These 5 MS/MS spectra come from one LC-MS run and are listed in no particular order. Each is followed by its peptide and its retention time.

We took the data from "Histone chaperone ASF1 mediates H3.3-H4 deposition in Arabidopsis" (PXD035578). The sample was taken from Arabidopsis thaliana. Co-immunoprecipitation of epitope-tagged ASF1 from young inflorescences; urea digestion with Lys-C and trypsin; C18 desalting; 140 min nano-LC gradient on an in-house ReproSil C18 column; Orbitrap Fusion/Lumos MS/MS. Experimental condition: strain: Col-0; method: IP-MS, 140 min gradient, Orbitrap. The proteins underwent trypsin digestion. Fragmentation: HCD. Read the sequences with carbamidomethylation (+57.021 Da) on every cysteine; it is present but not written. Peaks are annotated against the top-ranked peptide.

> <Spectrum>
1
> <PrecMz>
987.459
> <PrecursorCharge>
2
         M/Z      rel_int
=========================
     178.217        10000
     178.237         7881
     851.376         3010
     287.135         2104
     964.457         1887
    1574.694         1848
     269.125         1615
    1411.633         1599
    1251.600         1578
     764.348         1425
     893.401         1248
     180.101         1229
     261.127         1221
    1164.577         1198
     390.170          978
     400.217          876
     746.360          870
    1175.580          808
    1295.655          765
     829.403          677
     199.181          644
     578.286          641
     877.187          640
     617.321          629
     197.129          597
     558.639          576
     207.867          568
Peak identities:
y8	851.376
b3	287.135
y9	964.457
y14	1574.694
b3-H2O	269.125
y13	1411.633
y12	1251.600
y7	764.348
y11	1164.577
b4	400.217
y5	578.286
Leading candidate: ASQIYCSSIISGEQSSEK
Certainty: almost certain
Next best: n/a
Eluted at 58.4 min

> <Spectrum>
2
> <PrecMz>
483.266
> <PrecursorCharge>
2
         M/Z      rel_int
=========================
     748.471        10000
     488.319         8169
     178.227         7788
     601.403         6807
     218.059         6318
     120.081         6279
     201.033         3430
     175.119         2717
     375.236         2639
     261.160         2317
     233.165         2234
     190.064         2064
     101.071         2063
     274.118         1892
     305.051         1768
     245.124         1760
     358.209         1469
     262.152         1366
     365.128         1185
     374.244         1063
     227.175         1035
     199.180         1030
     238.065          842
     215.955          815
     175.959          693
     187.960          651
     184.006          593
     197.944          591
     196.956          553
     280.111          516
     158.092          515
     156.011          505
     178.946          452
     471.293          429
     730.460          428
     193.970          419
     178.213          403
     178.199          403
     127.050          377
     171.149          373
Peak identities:
y6	748.471
y4	488.319
y5	601.403
b2	218.059
immonium F	120.081
y1	175.119
y3	375.236
internal-FI	261.160
internal-FI-CO	233.165
a2	190.064
y2-NH3	245.124
y3-NH3	358.209
y2	262.152
b3	365.128
internal-FII	374.244
internal-II	227.175
internal-II-CO	199.180
y1-NH3	158.092
y4-NH3	471.293
y6-H2O	730.460
Leading candidate: GCFIILSR
Certainty: almost certain
Next best: n/a
Eluted at 74.3 min

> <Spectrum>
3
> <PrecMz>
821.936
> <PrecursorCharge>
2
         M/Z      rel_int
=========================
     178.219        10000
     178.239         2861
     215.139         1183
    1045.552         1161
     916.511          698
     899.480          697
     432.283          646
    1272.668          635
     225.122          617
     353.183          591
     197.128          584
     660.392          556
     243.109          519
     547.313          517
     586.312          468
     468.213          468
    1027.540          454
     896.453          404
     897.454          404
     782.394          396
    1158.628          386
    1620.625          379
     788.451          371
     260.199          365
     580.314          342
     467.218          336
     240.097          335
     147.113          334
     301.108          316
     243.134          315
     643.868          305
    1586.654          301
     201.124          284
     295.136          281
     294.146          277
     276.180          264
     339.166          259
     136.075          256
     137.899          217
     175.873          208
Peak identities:
a2	215.139
y9	1045.552
y8	916.511
y8-NH3	899.480
y4	432.283
y11	1272.668
b2-H2O	225.122
b3-H2O	353.183
y6	660.392
y5	547.313
b4-NH3	468.213
y9-H2O	1027.540
y10	1158.628
y7	788.451
y2	260.199
b5-H2O	580.314
y1	147.113
b2	243.134
Leading candidate: ELQNLEQQLDTALK
Certainty: almost certain
Next best: n/a
Eluted at 102.3 min

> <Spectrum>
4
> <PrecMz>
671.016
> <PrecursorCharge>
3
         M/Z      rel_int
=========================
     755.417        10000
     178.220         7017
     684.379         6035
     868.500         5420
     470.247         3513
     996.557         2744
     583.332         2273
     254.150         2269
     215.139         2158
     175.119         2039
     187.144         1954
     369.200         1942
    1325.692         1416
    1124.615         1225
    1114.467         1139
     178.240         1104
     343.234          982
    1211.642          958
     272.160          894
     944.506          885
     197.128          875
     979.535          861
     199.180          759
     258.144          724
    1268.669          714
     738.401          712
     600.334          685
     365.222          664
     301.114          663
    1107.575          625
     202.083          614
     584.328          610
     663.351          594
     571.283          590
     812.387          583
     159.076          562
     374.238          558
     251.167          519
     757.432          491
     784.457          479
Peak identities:
y7	755.417
y6	684.379
y8	868.500
y4	470.247
y9	996.557
y5	583.332
b3-H2O	254.150
b2	215.139
y1	175.119
a2	187.144
y3	369.200
y13	1325.692
y10	1124.615
y11	1211.642
b3	272.160
b2-H2O	197.128
y9-NH3	979.535
internal-TGV	258.144
y12	1268.669
internal-SN	202.083
y13(2+)	663.351
y16-NH3(2+)	812.387
internal-TG	159.076
Leading candidate: ITGVSNNGGSQQLATLTGHR
Certainty: almost certain
Next best: n/a
Eluted at 54.6 min

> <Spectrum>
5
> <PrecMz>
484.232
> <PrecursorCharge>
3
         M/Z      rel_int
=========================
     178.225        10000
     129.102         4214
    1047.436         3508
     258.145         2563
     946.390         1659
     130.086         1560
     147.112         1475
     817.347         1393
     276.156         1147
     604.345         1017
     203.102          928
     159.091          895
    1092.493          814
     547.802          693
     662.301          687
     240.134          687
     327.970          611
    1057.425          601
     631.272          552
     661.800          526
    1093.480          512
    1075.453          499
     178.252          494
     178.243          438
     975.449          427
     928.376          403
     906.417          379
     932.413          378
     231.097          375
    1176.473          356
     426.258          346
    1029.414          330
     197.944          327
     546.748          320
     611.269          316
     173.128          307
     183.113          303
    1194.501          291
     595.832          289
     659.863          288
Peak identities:
y1-H2O	129.102
y2-H2O	258.145
y1-NH3	130.086
y1	147.112
y2	276.156
immonium W	159.091
y8	1092.493
y10(2+)+i	662.301
y10(2+)	661.800
y8-NH3	1075.453
y7	906.417
y8(2+)	546.748
y9(2+)	611.269
Leading candidate: KTEWTREEDEK
Certainty: almost certain
Next best: n/a
Eluted at 11.5 min